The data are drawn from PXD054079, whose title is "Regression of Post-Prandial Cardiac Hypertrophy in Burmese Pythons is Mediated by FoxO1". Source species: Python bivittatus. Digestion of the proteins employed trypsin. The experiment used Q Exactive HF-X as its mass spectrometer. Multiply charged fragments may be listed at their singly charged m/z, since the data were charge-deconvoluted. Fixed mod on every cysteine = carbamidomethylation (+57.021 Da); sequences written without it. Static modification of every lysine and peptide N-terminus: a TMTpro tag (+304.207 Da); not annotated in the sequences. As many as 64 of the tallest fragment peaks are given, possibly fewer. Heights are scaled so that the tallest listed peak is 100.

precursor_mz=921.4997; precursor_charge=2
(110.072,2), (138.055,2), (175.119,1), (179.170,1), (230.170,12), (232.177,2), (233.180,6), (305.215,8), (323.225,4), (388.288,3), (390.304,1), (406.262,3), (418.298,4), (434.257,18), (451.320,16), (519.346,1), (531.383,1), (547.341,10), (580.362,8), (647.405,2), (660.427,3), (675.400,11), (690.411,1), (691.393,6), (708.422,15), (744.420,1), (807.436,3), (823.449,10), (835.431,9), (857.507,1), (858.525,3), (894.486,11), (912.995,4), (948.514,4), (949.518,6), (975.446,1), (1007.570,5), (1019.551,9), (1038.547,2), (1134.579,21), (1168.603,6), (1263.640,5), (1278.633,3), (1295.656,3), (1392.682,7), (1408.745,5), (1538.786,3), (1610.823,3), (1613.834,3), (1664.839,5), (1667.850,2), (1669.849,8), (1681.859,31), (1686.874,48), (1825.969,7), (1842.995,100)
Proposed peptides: {"ELQCLADQEK": "99%"}
Modified residues: only the fixed ones; Chemical formula: C66[13C]14H134N16[15N]4O26S; Theoretical neutral mass: 1840.9850 Da; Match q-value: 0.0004; Measured neutral mass: 1840.985 Da
Annotated peaks:
whole tag 305.215
a1 406.262
b1 434.257
y1 451.320
a2 519.346
b2 547.341
y2 580.362
a3 647.405
b3 675.400
y3-H2O 690.411
y3-NH3 691.393
y3 708.422
a4 807.436
y4 823.449
b4 835.431
y5 894.486
precursor-NH3^2 912.995
b5 948.514
y6 1007.570
b6 1019.551
b7 1134.579
y8-NH3 1278.633
y8 1295.656
y9 1408.745